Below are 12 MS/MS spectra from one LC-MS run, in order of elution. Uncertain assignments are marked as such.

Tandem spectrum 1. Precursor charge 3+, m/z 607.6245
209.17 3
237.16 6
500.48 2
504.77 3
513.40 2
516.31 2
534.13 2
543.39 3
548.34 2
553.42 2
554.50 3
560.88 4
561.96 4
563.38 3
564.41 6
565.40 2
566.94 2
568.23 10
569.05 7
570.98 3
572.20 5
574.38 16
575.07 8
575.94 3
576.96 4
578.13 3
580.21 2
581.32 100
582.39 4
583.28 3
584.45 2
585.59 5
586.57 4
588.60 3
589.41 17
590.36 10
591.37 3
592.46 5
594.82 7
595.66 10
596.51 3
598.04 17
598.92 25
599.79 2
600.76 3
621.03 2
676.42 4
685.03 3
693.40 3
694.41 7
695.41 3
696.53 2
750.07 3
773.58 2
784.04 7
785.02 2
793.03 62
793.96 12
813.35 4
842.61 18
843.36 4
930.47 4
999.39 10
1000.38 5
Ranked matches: not identified

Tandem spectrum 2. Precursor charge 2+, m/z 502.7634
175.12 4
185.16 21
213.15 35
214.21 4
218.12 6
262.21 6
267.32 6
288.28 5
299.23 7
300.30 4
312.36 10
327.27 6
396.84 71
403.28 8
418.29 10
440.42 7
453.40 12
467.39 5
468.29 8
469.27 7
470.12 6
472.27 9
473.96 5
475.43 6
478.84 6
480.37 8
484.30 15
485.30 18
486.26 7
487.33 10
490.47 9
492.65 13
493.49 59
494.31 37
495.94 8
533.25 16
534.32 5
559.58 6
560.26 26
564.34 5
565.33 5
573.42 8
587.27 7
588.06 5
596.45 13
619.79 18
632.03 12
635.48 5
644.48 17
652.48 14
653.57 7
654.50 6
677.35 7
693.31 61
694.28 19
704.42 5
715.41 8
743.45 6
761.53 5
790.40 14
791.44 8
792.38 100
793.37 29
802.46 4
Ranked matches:
- VLVC[Carbamidomethyl]N[Deamidated]GVSR, 99%
Ion assignments:
m/z 792.38: y_7
m/z 396.84: y_7²⁺
m/z 693.31: y_6
m/z 493.49: precursor-H2O²⁺
m/z 213.15: b_2
m/z 793.37: y_7 13C
m/z 185.16: a_2
m/z 694.28: y_6 13C
m/z 533.25: y_5
m/z 453.40: y_8²⁺
m/z 418.29: y_4
m/z 312.36: b_3
m/z 472.27: b_4
m/z 715.41: a_7
m/z 587.27: b_5
m/z 262.21: y_2
m/z 743.45: b_7
m/z 534.32: y_5 13C
m/z 175.12: y_1
m/z 802.46: a_8

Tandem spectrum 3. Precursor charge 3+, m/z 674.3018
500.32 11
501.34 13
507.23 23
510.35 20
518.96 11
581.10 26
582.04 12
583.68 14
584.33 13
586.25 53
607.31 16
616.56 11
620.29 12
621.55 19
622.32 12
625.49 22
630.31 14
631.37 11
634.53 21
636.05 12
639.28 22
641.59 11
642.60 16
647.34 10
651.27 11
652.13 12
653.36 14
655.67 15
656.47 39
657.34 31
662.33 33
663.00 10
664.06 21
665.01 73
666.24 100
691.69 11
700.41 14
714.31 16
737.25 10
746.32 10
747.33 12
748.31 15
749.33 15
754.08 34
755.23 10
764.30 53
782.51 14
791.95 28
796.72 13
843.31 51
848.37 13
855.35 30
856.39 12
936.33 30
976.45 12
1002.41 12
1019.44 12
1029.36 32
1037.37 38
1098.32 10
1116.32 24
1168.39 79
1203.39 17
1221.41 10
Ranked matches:
- RKMESDE[Methyl]EFTDSYNQK, 15%
- RKMESDEE[Methyl]FTDSYNQK, 15%
Localization is not certain.
Ion assignments (first sequence):
m/z 754.08: y_6
m/z 855.35: y_7
m/z 639.28: y_5
m/z 634.53: b_10²⁺
m/z 510.35: b_8²⁺
m/z 583.68: b_9²⁺
m/z 747.33: b_6
m/z 856.39: y_7 13C
m/z 1002.41: y_8
m/z 1019.44: b_8
m/z 691.69: b_11²⁺
m/z 737.25: y_6-NH3
m/z 755.23: y_6 13C

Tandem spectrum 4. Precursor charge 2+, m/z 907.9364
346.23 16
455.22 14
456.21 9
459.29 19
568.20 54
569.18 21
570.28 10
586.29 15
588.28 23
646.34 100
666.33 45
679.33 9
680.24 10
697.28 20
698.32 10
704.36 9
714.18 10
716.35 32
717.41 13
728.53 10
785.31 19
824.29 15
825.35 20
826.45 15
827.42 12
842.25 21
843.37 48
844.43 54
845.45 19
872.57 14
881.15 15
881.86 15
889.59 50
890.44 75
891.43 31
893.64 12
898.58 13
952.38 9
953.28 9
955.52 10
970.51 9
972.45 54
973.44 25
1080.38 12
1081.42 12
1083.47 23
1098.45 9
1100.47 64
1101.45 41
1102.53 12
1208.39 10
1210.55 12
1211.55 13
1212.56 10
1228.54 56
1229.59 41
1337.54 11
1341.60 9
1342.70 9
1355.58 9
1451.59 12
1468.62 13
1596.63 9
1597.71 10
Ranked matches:
- EDNNLQQQQQELQAK via the M+1 peak, 99%
Ion assignments:
m/z 1100.47: y_9
m/z 1228.54: y_10
m/z 844.43: y_7
m/z 972.45: y_8
m/z 568.20: b_5-H2O
m/z 843.37: y_14²⁺
m/z 1101.45: y_9 13C
m/z 1229.59: y_10 13C
m/z 716.35: y_6
m/z 973.44: y_8 13C
m/z 1083.47: y_9-NH3
m/z 588.28: y_5
m/z 842.25: b_7
m/z 697.28: b_6-NH3
m/z 825.35: b_7-NH3
m/z 845.45: y_7 13C
m/z 785.31: y_13²⁺
m/z 459.29: y_4
m/z 346.23: y_3
m/z 586.29: b_5
m/z 824.29: b_7-H2O
m/z 1468.62: b_12
m/z 898.58: precursor-H2O²⁺
m/z 717.41: y_6 13C
m/z 1211.55: y_10-NH3
m/z 1210.55: y_10-H2O
m/z 1081.42: b_9-NH3
m/z 1080.38: b_9-H2O
m/z 1451.59: b_12-NH3
m/z 1337.54: b_11-H2O
m/z 714.18: b_6
m/z 728.53: y_12²⁺
m/z 1597.71: b_13 13C
m/z 1212.56: y_10-NH3 13C
m/z 1208.39: b_10-H2O
m/z 952.38: b_8-H2O
m/z 1355.58: b_11
m/z 1596.63: b_13
m/z 970.51: b_8
m/z 1098.45: b_9
m/z 1341.60: y_11

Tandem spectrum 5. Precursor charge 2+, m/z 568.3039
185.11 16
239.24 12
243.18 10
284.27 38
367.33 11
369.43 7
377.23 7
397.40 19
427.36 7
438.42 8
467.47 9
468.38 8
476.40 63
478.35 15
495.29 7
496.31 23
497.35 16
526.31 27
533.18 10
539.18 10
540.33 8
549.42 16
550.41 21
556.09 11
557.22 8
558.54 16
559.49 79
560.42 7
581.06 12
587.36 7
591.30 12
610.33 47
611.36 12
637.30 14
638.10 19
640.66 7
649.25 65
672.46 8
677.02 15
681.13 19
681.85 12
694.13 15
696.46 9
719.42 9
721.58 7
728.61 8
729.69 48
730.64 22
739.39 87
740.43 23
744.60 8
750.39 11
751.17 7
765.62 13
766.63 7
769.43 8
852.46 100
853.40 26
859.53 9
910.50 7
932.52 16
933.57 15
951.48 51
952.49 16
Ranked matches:
- ALVLEN[Deamidated]GAYGK, 75%
Ion assignments:
m/z 852.46: y_8
m/z 739.39: y_7
m/z 559.49: precursor-H2O²⁺
m/z 476.40: y_9²⁺
m/z 951.48: y_9
m/z 610.33: y_6
m/z 284.27: b_3
m/z 526.31: b_5
m/z 853.40: y_8 13C
m/z 740.43: y_7 13C
m/z 397.40: b_4
m/z 932.52: b_9
m/z 185.11: b_2
m/z 952.49: y_9 13C
m/z 611.36: y_6 13C
m/z 367.33: y_3
m/z 438.42: y_4
m/z 769.43: b_8
m/z 369.43: a_4
m/z 495.29: y_5

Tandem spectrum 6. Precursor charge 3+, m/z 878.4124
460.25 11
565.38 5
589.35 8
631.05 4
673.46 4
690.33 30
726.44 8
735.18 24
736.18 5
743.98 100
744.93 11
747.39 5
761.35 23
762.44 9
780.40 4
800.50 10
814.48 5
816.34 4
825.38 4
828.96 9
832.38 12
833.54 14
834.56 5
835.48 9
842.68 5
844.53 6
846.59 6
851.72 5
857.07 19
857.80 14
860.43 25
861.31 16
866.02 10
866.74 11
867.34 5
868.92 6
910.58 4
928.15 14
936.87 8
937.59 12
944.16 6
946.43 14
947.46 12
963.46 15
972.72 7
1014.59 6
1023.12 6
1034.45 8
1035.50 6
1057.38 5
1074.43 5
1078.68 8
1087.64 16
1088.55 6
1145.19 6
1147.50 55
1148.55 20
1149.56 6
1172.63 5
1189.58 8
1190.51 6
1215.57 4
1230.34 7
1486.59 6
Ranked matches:
- SKATEDDISSLPEADQNAATEN[Deamidated]GIR, 95%
Ion assignments:
m/z 743.98: y_14²⁺
m/z 1147.50: b_11
m/z 690.33: y_6
m/z 860.43: b_8
m/z 761.35: y_7
m/z 1148.55: b_11 13C
m/z 861.31: b_8 13C
m/z 1087.64: b_21²⁺
m/z 963.46: b_19-H2O²⁺
m/z 946.43: y_9
m/z 928.15: b_18-H2O²⁺
m/z 832.38: y_8
m/z 460.25: y_4
m/z 800.50: y_15²⁺
m/z 762.44: y_7 13C
m/z 1078.68: b_21-H2O²⁺
m/z 1034.45: b_10
m/z 589.35: y_5
m/z 936.87: b_18²⁺
m/z 1189.58: y_11
m/z 1486.59: y_14
m/z 1023.12: b_20²⁺
m/z 944.16: y_18²⁺
m/z 1035.50: b_10 13C
m/z 1145.19: b_22²⁺
m/z 1190.51: y_11 13C
m/z 814.48: y_8-H2O
m/z 1057.38: y_10-NH3
m/z 747.39: b_7
m/z 1074.43: y_10
m/z 631.05: y_12²⁺
m/z 780.40: b_15²⁺

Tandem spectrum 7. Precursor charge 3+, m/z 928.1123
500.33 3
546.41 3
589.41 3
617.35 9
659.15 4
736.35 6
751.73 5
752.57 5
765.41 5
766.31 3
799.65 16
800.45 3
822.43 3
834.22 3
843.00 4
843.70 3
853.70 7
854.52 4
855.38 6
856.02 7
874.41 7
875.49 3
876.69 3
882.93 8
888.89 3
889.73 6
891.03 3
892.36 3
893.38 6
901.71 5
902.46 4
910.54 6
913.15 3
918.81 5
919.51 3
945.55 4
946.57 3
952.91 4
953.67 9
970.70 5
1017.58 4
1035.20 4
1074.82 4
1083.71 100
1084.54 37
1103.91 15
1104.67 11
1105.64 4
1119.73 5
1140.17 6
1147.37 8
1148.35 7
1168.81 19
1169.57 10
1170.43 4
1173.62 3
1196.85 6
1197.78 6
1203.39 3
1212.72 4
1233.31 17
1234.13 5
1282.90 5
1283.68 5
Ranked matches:
- AFVEGLPEGLQHEC[Carbamidomethyl]GE[Methyl]GGQNLSVGQR, 15%
- AFVEGLPEGLQHE[Methyl]C[Carbamidomethyl]GEGGQNLSVGQR, 10%
- AFVEGLPEGIQHE[Methyl]C[Carbamidomethyl]GEGGQNLSVGQR, 10%
Ion assignments (first sequence):
m/z 1083.71: y_20²⁺
m/z 1168.81: y_22²⁺
m/z 1233.31: y_23²⁺
m/z 617.35: b_6
m/z 1140.17: y_21²⁺
m/z 546.41: y_5

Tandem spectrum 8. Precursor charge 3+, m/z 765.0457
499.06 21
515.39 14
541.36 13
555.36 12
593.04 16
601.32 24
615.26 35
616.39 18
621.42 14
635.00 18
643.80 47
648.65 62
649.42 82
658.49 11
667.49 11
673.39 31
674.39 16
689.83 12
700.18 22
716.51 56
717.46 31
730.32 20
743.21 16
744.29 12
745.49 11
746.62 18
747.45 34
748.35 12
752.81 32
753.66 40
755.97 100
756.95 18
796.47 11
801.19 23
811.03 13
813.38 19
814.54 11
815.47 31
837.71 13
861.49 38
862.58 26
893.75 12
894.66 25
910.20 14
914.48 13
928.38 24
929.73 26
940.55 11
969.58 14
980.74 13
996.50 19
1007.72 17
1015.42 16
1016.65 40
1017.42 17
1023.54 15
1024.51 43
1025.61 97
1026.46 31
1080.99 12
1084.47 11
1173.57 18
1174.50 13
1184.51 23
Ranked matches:
- PAKPDDLC[Carbamidomethyl]VLC[Carbamidomethyl]YTSGTTGLPK, 90%
Ion assignments:
m/z 1025.61: b_19²⁺
m/z 649.42: y_12²⁺
m/z 1024.51: y_10
m/z 1016.65: b_19-H2O²⁺
m/z 861.49: y_9
m/z 673.39: y_7
m/z 862.58: y_9 13C
m/z 1184.51: y_11
m/z 996.50: b_9
m/z 593.04: y_11²⁺
m/z 674.39: y_7 13C
m/z 515.39: y_5
m/z 811.03: b_14²⁺
m/z 555.36: b_10²⁺
m/z 940.55: b_17²⁺

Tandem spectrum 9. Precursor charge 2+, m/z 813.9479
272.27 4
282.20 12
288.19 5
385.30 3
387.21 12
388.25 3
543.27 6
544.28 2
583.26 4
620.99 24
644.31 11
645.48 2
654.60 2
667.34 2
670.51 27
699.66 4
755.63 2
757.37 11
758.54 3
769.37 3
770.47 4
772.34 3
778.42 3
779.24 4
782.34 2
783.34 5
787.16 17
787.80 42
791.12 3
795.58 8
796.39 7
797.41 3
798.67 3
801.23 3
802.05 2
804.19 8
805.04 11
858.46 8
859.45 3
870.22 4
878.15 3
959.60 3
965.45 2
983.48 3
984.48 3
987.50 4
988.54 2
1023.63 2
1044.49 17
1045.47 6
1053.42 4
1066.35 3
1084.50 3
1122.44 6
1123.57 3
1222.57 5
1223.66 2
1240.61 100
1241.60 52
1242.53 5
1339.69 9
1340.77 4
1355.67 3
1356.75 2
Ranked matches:
- LC[Propionamide]VPVGETITGTLPR, 75%
Ion assignments:
m/z 1240.61: y_12
m/z 1241.60: y_12 13C
m/z 670.51: y_13²⁺
m/z 620.99: y_12²⁺
m/z 1044.49: y_10
m/z 387.21: b_3
m/z 805.04: precursor-H2O²⁺
m/z 757.37: y_7
m/z 644.31: y_6
m/z 1339.69: y_13
m/z 858.46: y_8
m/z 543.27: y_5
m/z 1045.47: y_10 13C
m/z 288.19: b_2
m/z 1222.57: y_12-H2O
m/z 987.50: y_9
m/z 583.26: b_5
m/z 1340.77: y_13 13C
m/z 385.30: y_3
m/z 769.37: b_7
m/z 1355.67: b_13
m/z 1084.50: b_10
m/z 758.54: y_7 13C
m/z 859.45: y_8 13C
m/z 388.25: b_3 13C
m/z 983.48: b_9
m/z 645.48: y_6 13C
m/z 544.28: y_5 13C
m/z 1356.75: b_13 13C
m/z 965.45: b_9-H2O
m/z 988.54: y_9 13C

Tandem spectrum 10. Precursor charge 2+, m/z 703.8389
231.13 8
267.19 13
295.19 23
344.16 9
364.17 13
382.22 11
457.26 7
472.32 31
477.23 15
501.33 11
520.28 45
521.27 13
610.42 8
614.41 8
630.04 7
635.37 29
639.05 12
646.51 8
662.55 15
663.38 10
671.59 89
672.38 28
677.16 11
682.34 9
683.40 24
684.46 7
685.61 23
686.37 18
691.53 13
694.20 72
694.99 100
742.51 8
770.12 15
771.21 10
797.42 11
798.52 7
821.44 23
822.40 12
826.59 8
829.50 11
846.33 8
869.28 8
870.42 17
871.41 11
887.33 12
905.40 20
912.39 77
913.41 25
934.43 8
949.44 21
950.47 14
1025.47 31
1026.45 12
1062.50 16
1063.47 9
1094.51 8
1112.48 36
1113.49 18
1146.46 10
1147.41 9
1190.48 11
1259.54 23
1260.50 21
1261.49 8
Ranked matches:
- M[Oxidation]FSLN[Deamidated]NYPYIK, 85%
- M[Oxidation]FSLNN[Deamidated]YPYIK, 15%
Localization is not certain.
Ion assignments (first sequence):
m/z 694.99: precursor-H2O²⁺
m/z 912.39: y_7
m/z 520.28: y_4
m/z 1112.48: y_9
m/z 1025.47: y_8
m/z 913.41: y_7 13C
m/z 683.40: y_5
m/z 1259.54: y_10
m/z 295.19: b_2
m/z 1113.49: y_9 13C
m/z 477.23: b_4-H2O
m/z 364.17: b_3-H2O
m/z 521.27: y_4 13C
m/z 267.19: a_2
m/z 887.33: b_7
m/z 1026.45: y_8 13C
m/z 797.42: y_6
m/z 382.22: b_3
m/z 869.28: b_7-H2O
m/z 1094.51: y_9-H2O
m/z 684.46: y_5 13C
m/z 798.52: y_6 13C

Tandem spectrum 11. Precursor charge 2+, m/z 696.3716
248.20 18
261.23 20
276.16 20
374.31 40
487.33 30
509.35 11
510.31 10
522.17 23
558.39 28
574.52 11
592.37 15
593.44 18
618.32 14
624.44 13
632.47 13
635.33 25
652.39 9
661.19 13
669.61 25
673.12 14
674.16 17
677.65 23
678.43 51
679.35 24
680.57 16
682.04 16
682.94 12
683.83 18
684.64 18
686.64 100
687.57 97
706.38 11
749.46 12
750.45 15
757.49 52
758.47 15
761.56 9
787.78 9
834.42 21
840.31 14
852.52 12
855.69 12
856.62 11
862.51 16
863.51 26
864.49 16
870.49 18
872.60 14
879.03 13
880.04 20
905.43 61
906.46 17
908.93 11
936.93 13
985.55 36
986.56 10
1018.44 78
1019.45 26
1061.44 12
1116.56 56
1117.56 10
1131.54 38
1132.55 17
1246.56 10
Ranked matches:
- [Carbamidomethyl]-AFMDLAQAILNK, 70%
Ion assignments:
m/z 1018.44: b_9
m/z 905.43: b_8
m/z 1116.56: y_10
m/z 757.49: y_7
m/z 374.31: y_3
m/z 1131.54: b_10
m/z 985.55: y_9
m/z 487.33: y_4
m/z 558.39: y_5
m/z 1019.45: b_9 13C
m/z 635.33: b_5
m/z 522.17: b_4
m/z 834.42: b_7
m/z 261.23: y_2
m/z 276.16: b_2
m/z 248.20: a_2
m/z 870.49: y_8
m/z 1132.55: b_10 13C
m/z 906.46: b_8 13C
m/z 758.47: y_7 13C
m/z 632.47: y_11²⁺
m/z 706.38: b_6
m/z 986.56: y_9 13C
m/z 1117.56: y_10 13C

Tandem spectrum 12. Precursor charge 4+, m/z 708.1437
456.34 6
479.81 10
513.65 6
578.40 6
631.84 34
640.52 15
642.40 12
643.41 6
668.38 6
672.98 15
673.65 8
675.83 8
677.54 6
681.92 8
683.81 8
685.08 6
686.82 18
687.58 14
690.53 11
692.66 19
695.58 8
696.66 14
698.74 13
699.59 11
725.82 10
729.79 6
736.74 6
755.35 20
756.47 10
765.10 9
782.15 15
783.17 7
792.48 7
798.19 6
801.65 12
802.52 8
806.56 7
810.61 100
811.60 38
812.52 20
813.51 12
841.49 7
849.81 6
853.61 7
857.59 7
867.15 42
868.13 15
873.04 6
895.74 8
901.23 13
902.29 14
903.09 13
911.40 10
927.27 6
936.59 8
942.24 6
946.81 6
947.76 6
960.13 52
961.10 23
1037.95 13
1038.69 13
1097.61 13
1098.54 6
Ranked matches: unassigned

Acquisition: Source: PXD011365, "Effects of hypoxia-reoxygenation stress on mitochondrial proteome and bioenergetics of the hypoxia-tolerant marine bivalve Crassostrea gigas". Organism: Magallana gigas. Sample details: material: gill mitochondria; extract: phosphoprotein-enriched mitochondrial proteins. Protein digestion was performed with trypsin. Fragmentation was done with CID. Fragment m/z values are accurate only to about 0.5.